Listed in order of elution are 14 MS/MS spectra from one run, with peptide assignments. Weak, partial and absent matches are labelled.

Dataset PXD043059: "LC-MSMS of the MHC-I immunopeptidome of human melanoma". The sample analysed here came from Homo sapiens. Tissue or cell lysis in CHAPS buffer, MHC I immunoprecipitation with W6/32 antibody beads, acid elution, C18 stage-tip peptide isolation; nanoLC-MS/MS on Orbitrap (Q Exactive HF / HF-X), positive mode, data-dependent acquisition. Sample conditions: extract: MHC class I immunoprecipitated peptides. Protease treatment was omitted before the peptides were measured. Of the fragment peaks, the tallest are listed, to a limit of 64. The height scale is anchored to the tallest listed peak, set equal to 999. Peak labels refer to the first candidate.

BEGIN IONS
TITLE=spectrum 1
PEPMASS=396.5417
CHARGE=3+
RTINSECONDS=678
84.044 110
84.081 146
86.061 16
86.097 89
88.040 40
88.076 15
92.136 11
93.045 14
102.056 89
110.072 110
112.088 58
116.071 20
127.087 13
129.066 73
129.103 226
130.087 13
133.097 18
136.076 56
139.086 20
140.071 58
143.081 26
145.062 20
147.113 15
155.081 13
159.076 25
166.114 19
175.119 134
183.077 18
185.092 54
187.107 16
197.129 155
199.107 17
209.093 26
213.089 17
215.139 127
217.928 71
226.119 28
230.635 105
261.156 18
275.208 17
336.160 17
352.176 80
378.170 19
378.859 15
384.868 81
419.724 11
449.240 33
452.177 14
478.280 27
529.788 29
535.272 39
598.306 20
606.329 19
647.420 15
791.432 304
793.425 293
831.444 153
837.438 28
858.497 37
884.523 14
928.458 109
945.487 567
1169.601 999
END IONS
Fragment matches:
175.12 y1
166.11 y2^2
230.64 y3^2
352.18 y5^2
831.44 y6
945.49 y7
529.79 y8^2
928.46 y7-17
102.06 a1
215.14 a2
84.04 imm(E-18)
84.08 imm(K-17)
86.10 imm(L/I)
112.09 imm(R-17)
Possible sequences: {"EINKNEERR": "90%"}

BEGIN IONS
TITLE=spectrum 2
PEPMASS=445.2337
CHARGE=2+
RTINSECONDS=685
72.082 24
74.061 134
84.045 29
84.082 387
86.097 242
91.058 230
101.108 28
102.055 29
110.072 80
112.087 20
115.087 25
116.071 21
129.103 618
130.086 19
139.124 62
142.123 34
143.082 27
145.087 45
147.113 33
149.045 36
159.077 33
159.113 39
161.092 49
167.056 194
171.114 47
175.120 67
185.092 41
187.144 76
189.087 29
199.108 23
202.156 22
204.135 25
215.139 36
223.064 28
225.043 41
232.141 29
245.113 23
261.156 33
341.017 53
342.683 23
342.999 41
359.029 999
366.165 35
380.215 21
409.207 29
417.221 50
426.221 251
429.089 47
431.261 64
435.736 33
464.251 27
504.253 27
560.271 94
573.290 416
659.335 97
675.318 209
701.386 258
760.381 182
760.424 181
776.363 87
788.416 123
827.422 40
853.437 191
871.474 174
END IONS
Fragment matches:
175.12 y1
232.14 y2
426.22 y4
573.29 y5
701.39 y6
788.42 y7
189.09 b2
464.25 b4
342.68 y6-17^2
74.06 a1
161.09 a2
84.08 imm(K-17)
101.11 imm(K)
110.07 imm(H)
112.09 imm(R-17)
Possible sequences: {"TSKFGHGR": "85%"}

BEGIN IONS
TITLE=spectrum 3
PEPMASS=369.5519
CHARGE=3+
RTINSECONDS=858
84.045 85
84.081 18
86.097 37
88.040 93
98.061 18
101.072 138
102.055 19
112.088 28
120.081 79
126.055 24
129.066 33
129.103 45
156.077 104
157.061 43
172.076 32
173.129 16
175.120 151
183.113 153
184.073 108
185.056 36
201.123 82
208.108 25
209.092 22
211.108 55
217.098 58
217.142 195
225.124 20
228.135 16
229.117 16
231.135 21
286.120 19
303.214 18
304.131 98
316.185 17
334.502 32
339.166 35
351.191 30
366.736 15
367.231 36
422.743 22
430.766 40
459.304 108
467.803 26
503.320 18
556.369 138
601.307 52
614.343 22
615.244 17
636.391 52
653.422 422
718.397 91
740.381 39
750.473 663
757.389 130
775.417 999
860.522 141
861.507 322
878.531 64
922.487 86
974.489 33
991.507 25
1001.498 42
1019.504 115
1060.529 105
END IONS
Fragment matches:
175.12 y1
556.37 y4
653.42 y5
750.47 y6
878.53 y7
229.12 b2
636.39 y5-17
367.23 y6-17^2
861.51 y7-17
211.11 b2-18
339.17 b3-18
102.06 a1
201.12 a2
84.05 imm(E-18)
84.08 imm(K-17)
101.07 imm(Q)
112.09 imm(R-17)
Possible sequences: {"EVQPPPKRR": "85%"}

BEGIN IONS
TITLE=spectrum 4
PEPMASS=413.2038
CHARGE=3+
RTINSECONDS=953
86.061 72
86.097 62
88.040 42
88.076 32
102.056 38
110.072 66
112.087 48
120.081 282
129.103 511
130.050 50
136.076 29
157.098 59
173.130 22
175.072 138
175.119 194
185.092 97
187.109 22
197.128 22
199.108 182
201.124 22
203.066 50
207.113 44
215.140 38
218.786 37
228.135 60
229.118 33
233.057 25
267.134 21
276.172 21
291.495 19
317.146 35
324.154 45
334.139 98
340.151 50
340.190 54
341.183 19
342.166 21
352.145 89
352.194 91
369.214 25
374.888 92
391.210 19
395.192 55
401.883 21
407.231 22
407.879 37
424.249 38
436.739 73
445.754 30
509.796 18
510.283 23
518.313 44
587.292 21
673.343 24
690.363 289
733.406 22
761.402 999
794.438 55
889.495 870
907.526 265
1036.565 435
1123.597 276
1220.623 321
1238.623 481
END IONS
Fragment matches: no ion series assigned
Possible sequences: no peptide assigned

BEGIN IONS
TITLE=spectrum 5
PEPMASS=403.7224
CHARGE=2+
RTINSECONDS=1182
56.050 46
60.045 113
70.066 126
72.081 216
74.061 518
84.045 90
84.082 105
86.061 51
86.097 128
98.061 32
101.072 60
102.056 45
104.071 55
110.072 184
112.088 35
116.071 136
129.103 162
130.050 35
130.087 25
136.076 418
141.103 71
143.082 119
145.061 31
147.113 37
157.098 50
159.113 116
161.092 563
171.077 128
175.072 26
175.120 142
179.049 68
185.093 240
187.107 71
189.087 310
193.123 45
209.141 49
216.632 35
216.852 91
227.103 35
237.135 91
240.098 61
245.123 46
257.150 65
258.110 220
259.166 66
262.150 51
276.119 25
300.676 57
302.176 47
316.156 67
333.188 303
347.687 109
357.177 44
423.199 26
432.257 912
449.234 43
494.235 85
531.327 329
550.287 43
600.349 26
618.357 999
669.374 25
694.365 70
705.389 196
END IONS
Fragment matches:
175.12 y1
262.15 y2
333.19 y3
432.26 y4
216.63 y4^2
531.33 y5
618.36 y6
705.39 y7
189.09 b2
276.12 b3
245.12 y2-17
600.35 y6-18
300.68 y6-18^2
171.08 b2-18
258.11 b3-18
357.18 b4-18
74.06 a1
161.09 a2
159.11 int SV-28
175.07 int SS
187.11 int SV
60.05 imm(S)
72.08 imm(V)
112.09 imm(R-17)
Possible sequences: {"TSSVVASR": "98%"}

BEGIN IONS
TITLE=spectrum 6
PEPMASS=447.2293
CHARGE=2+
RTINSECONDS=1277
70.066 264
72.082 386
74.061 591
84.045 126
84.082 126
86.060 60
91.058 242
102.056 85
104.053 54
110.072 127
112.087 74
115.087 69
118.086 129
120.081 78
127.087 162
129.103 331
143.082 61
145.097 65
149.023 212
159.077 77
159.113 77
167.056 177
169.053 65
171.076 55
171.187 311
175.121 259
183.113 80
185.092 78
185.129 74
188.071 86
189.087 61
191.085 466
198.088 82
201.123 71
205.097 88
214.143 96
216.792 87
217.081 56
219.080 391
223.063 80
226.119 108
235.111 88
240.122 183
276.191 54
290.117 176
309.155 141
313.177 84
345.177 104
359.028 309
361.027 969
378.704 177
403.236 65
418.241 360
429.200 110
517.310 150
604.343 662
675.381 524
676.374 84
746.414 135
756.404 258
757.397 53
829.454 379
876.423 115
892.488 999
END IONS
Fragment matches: no ion series assigned
Possible sequences: no reliable match

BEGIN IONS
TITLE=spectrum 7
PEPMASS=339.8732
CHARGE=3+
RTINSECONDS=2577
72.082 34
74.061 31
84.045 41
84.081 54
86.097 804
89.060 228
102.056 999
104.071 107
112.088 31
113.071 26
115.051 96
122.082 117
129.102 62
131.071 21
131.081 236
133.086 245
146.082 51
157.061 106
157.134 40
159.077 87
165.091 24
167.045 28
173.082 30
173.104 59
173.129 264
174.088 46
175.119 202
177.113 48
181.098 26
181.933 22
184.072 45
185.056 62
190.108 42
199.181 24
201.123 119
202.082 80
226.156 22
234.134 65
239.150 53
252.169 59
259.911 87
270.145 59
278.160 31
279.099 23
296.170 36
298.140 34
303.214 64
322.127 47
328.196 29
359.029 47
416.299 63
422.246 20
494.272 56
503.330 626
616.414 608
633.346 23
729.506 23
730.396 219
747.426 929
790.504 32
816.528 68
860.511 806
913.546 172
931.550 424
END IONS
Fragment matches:
175.12 y1
303.21 y2
416.30 y3
503.33 y4
252.17 y4^2
616.41 y5
816.53 y7
202.08 b2
422.25 b8^2
913.55 y8-17
184.07 b2-18
185.06 b2-17
174.09 a2
84.08 imm(K-17)
86.10 imm(L/I)
112.09 imm(R-17)
Possible sequences: {"SNSLISIKR": "98%"}

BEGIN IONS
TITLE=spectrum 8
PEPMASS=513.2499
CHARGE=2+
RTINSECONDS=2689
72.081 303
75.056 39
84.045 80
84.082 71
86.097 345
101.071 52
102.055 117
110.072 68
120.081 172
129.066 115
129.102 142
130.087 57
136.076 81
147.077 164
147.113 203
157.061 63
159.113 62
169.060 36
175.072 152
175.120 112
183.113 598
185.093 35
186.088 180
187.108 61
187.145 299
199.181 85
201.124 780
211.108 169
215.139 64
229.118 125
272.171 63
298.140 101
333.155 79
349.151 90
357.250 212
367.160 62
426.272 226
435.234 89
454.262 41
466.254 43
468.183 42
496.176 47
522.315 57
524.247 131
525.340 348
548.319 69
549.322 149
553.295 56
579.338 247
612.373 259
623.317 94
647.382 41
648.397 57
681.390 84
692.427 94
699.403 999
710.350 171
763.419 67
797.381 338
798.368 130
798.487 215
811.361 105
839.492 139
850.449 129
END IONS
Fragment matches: no ion series assigned
Possible sequences: unknown

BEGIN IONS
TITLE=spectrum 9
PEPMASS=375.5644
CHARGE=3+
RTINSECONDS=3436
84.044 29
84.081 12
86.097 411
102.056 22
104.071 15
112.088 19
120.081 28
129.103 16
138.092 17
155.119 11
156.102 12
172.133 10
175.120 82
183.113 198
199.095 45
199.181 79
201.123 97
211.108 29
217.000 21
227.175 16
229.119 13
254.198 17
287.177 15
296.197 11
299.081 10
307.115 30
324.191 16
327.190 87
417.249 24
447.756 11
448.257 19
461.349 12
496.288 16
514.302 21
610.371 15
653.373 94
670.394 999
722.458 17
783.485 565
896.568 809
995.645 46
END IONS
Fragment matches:
175.12 y1
417.25 y3
287.18 y4^2
670.39 y5
783.49 y6
896.57 y7
229.12 b2
653.37 y5-17
327.19 y5-17^2
211.11 b2-18
324.19 b3-18
201.12 a2
199.18 int LL-28
227.18 int LL
496.29 int PRLE
84.04 imm(E-18)
86.10 imm(L/I)
102.06 imm(E)
112.09 imm(R-17)
Possible sequences: {"LDLLPRLER": "95%"}

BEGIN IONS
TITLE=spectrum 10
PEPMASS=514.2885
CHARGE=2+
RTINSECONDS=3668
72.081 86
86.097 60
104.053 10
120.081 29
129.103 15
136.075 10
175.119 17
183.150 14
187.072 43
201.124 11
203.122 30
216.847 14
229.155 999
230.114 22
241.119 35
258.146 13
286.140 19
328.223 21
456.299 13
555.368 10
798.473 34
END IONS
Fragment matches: no ion series assigned
Possible sequences: no confident match

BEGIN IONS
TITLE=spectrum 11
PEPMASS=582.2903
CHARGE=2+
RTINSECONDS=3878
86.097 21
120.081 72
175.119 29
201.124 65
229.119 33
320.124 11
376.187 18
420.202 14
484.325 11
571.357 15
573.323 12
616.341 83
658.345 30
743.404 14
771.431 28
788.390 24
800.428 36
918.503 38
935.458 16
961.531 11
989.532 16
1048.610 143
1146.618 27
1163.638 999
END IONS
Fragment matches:
484.33 y4
571.36 y5
743.40 y7
800.43 y8
86.10 imm(L/I)
120.08 imm(F)
Possible sequences: {"ESFGGDSPVRL": "85%"}

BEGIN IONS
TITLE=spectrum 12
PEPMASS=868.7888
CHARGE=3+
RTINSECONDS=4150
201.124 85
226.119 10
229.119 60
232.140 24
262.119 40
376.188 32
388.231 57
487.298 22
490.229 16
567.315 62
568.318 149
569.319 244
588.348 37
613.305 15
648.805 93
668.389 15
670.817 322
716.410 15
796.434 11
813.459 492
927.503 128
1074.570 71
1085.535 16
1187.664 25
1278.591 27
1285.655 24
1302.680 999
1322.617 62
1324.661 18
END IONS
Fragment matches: no ion series assigned
Possible sequences: no reliable match

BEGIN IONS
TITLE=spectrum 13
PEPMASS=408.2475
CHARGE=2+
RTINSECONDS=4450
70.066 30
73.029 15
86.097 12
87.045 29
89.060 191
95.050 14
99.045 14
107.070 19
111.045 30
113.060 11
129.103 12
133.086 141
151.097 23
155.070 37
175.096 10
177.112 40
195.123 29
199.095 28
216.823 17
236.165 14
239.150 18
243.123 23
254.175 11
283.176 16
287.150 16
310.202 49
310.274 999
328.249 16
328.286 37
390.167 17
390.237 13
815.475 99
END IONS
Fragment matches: no ion series assigned
Possible sequences: no peptide assigned

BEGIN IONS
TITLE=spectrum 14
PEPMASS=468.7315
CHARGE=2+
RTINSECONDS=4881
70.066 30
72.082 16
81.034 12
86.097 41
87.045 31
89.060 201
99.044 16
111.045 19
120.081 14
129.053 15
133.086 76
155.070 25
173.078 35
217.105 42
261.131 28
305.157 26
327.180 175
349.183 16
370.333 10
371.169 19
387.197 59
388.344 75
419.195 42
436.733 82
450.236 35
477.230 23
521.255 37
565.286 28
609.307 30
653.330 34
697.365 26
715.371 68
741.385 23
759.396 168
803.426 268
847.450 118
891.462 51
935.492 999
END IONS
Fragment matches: no ion series assigned
Possible sequences: none found